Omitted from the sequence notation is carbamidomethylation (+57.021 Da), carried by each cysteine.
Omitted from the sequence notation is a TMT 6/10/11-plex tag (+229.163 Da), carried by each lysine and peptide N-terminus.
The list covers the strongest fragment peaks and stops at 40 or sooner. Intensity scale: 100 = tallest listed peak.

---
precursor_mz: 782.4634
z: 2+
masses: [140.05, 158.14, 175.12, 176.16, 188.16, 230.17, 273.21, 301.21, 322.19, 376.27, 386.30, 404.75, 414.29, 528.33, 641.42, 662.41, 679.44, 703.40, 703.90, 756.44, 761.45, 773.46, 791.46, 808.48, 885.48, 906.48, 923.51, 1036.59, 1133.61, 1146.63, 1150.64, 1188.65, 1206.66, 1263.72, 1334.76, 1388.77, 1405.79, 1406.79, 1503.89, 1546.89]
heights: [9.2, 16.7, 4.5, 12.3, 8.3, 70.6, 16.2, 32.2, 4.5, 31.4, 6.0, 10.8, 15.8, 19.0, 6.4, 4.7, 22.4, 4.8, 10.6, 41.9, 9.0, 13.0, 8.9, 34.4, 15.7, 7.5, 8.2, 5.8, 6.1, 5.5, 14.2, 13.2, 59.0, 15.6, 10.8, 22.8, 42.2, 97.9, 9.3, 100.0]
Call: ALNIDEFRK - very strong, 99%
PTMs: only the fixed ones
Formula: C65[13C]8H120N16[15N]2O19
Calculated monoisotopic mass: 1562.9186 Da
Bonds covered: 7 of 8
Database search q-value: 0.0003
Precursor neutral mass: 1562.912 Da
Residues whose order the peaks leave open: F7-R8
Labelled peaks: 230.17 is intact tag; 273.21 is a1; 301.21 is b1; 376.27 is y1; 386.30 is a2; 404.75 is y4(2+); 414.29 is b2; 528.33 is b3; 641.42 is b4; 662.41 is y3-NH3; 679.44 is y3; 756.44 is b5; 773.46 is precursor-H2O(2+); 791.46 is y4-NH3; 808.48 is y4; 885.48 is b6; 906.48 is y5-NH3; 923.51 is y5; 1036.59 is y6; 1133.61 is y7-NH3; 1150.64 is y7; 1188.65 is b8; 1263.72 is y8

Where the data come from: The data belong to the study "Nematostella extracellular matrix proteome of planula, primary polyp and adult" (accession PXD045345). Sample source (organism): Nematostella vectensis. Sample details: material: decellularized mesoglea (extracellular matrix). Proteolytic enzyme: trypsin. The spectra were recorded on Q Exactive.